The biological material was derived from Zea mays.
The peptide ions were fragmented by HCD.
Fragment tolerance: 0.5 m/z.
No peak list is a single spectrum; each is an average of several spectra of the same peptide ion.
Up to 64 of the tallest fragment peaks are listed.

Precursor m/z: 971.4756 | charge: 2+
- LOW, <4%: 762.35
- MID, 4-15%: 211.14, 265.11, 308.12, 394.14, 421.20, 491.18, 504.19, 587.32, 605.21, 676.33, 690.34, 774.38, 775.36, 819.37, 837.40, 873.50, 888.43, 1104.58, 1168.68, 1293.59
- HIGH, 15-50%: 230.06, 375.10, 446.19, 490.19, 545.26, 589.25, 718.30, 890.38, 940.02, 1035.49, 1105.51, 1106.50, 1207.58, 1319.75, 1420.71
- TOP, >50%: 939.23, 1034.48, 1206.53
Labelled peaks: y4 at 446.19 | y5 at 545.26 | y7 at 774.38 | y9 at 1034.48 | y10 at 1105.51 | y11 at 1206.53 | y12 at 1319.75 | y13 at 1420.71 | b3 at 230.06 | b8 at 837.40 | b11 at 1168.68 | b4-H2O at 375.10 | b5-H2O at 504.19 | b6-H2O at 605.21 | b7-H2O at 718.30 | b8-H2O at 819.37 | b9-H2O at 890.38 | y9 iso1 at 1035.49 | y10 iso1 at 1106.50 | y11 iso1 at 1207.58
Proposed sequence: GATYETLTAPYNDVEAVK
Assignment confidence: very strong, 99%
Formula: C86H132N20O31; Calculated mass: 1940.9367 Da; Matched intensity: 65%; Order taken from the database: G1-T3, Y4-E5, P10-Y11, N12-D13, E15-K18